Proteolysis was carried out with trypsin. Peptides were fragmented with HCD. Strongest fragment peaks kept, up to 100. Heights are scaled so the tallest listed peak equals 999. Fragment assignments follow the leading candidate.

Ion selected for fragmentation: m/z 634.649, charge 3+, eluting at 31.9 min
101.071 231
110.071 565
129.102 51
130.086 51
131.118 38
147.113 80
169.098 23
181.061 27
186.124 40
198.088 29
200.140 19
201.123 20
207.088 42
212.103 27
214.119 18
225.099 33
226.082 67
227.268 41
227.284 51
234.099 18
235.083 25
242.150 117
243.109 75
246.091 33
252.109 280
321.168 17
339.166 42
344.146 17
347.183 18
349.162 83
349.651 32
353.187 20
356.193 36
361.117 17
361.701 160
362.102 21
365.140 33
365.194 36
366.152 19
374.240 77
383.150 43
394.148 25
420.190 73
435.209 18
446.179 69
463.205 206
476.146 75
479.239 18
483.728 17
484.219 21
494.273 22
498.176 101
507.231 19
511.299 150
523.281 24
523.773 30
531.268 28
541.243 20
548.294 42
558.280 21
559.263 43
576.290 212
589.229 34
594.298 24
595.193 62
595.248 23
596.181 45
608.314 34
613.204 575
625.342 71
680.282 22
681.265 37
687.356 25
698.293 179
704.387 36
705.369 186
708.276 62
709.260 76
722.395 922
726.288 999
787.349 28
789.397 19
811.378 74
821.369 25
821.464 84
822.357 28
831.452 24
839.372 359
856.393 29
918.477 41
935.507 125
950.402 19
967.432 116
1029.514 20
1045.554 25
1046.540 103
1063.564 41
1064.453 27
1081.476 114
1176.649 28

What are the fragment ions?
147.113 is y1, 374.240 is y3, 511.299 is y4, 625.342 is y5, 722.395 is y6, 361.701 is y6^2, 821.464 is y7, 935.507 is y8, 1063.564 is y9, 1176.649 is y10, 252.109 is b2, 383.150 is b3, 498.176 is b4, 613.204 is b5, 726.288 is b6, 839.372 is b7, 420.190 is b7^2, 967.432 is b8, 484.219 is b8^2, 1081.476 is b9, 541.243 is b9^2, 129.102 is y1-H2O, 130.086 is y1-NH3, 494.273 is y4-NH3, 608.314 is y5-NH3, 705.369 is y6-NH3, 353.187 is y6-NH3^2, 918.477 is y8-NH3, 1046.540 is y9-NH3, 523.773 is y9-NH3^2, 234.099 is b2-H2O, 235.083 is b2-NH3, 365.140 is b3-H2O, 595.193 is b5-H2O, 596.181 is b5-NH3, 708.276 is b6-H2O, 709.260 is b6-NH3, 821.369 is b7-H2O, 950.402 is b8-NH3, 1064.453 is b9-NH3, 698.293 is a6, 811.378 is a7, 186.124 is NV-CO internal, 212.103 is PN internal, 214.119 is NV internal, 242.150 is LQ internal, 243.109 is QN internal, 246.091 is NM internal, 344.146 is DDI internal, 349.162 is PNH internal, 356.193 is LQN internal, 361.117 is NMD internal, 362.102 is MDD internal, 365.194 is HNI internal, 366.152 is NHN internal, 463.205 is PNHN internal, 476.146 is NMDD internal, 479.239 is NHNI internal, 576.290 is PNHNI internal, 101.071 is imm. Q, 110.071 is imm. H

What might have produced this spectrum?
HNMDDILQNVPNHNIK
Estimated confidence: confident
Next best: none

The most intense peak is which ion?
m/z 726.288 is labelled b6, which refers to the first 6 residues (HNMDDI), charge 1+.